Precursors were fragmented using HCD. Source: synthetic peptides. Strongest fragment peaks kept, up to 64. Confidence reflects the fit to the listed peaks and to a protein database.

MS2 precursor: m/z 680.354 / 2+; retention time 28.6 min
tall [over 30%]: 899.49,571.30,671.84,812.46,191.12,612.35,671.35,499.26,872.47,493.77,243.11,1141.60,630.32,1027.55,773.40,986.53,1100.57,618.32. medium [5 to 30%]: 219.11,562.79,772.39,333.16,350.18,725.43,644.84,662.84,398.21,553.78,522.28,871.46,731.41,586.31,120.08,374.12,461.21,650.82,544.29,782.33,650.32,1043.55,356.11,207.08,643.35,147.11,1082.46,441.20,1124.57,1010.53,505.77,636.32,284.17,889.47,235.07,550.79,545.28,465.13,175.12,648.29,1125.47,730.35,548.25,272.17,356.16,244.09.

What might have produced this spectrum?
AFNQSSILTNHK, probability 0.99

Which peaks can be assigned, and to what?
147.11 [y1] | 284.17 [y2] | 398.21 [y3] | 499.26 [y4] | 612.35 [y5] | 725.43 [y6] | 812.46 [y7] | 899.49 [y8] | 1027.55 [y9] | 1141.60 [y10] | 571.30 [y10²⁺] | 644.84 [y11²⁺] | 219.11 [b2] | 333.16 [b3] | 461.21 [b4] | 548.25 [b5] | 1010.53 [y9-NH3] | 505.77 [y9-NH3²⁺] | 1124.57 [y10-NH3] | 562.79 [y10-NH3²⁺] | 636.32 [y11-NH3²⁺] | 730.35 [b7-H2O] | 191.12 [a2] | 671.35 [p-H2O²⁺] | 671.84 [p-NH3²⁺] | 243.11 [internal NQ] | 120.08 [imm(F)]

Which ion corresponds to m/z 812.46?
The ion at m/z 812.46 is y7, corresponding to the last 7 residues (SILTNHK), charge 1+.

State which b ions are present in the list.
b2, b3, b4 and b5.

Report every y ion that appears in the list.
y1, y2, y3, y4, y5, y6, y7, y8, y9, y10 and y11.